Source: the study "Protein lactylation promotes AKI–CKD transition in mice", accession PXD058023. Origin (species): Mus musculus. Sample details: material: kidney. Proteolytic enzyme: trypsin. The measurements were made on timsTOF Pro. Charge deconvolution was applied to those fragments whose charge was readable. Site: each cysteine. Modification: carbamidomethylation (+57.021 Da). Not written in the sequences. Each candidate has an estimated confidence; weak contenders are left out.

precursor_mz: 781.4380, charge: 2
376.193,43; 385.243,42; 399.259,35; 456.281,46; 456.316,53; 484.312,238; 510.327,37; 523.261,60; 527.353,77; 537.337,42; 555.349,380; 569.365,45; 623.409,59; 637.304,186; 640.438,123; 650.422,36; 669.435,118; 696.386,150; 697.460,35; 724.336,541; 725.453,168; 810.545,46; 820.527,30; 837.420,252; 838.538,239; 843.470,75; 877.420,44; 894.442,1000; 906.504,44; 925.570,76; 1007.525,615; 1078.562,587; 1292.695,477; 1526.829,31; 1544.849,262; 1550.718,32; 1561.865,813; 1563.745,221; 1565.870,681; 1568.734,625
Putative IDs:
- GLVK(hib)ALGLSNFNSR (confidence 90%)
Modified residues: hydroxyisobutyrylation on K4; Elemental formula: C69H116N20O21; Theoretical neutral mass: 1560.8624 Da; Precursor error: -0.6 ppm; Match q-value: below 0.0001; Source protein: Aldo-keto reductase family 1 member A1 (Akr1a1, Q9JII6); Organism: Mus musculus; Order taken from the database: G1-L2, N12-R14
Interpreted peaks:
y3: 376.19
VK(hib)A internal: 385.24
K(hib)AL internal: 399.26
K(hib)ALG internal: 456.28
a4: 456.32
b4: 484.31
y4: 523.26
a5: 527.35
b5-H2O: 537.34
b5: 555.35
y5: 637.30
b6-H2O: 650.42
y12++: 696.39
a7: 697.46
y6: 724.34
b7: 725.45
a8: 810.55
b8-H2O: 820.53
y7: 837.42
b8: 838.54
y8-NH3: 877.42
y8: 894.44
b9: 925.57
y9: 1007.53
y10: 1078.56
y11: 1292.70
parent: 1561.87